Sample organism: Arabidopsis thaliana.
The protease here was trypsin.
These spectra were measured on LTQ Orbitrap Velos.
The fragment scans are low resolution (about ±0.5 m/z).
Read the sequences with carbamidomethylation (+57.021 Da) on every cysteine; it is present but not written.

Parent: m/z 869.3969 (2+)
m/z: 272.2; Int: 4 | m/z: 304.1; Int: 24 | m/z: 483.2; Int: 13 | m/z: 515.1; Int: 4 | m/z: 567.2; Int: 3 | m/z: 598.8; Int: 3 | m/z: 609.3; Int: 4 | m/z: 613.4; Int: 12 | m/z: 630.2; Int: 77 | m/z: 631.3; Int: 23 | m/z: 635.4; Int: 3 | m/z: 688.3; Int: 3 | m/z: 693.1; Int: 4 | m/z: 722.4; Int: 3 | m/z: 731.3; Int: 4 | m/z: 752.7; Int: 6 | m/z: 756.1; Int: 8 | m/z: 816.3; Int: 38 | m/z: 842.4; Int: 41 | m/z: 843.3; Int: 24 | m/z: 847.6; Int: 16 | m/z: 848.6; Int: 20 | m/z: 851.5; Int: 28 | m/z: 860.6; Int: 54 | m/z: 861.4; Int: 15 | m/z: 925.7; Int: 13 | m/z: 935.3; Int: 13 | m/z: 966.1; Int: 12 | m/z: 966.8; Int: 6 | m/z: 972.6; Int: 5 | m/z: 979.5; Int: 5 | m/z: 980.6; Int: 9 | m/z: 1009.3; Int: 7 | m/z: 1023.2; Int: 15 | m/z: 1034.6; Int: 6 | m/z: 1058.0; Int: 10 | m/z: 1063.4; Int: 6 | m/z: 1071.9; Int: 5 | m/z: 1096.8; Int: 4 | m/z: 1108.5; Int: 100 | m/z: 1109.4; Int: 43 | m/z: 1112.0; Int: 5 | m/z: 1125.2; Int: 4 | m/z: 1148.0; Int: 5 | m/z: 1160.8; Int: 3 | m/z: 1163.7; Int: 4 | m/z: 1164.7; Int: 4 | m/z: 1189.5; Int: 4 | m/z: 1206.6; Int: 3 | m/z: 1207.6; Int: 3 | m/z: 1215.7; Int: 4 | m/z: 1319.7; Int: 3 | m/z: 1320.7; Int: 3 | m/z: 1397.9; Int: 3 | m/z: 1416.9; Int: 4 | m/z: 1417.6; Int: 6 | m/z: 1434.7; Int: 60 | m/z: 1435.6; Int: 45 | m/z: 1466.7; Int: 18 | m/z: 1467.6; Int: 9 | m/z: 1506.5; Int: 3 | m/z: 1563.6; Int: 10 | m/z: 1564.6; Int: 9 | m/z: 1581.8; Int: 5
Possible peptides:
* RDGSVDGFTPMGVDER: 0.99
PTMs: none | Cleavages seen: 7 of 15
What each peak is: y2 (304.1), y10 (1108.5), y14 (1466.7), b2 (272.2), b5 (515.1), b6 (630.2), b9 (935.3), b13 (1319.7), b14 (1434.7), b15 (1563.6), y6-H2O (688.3), y11-NH3 (1206.6), b8-H2O (816.3), b14-NH3 (1417.6), p-H2O²⁺ (860.6), b6 13C (631.3), y10 13C (1109.4), y11-NH3 13C (1207.6), b13 13C (1320.7), b14 13C (1435.6), y14 13C (1467.6)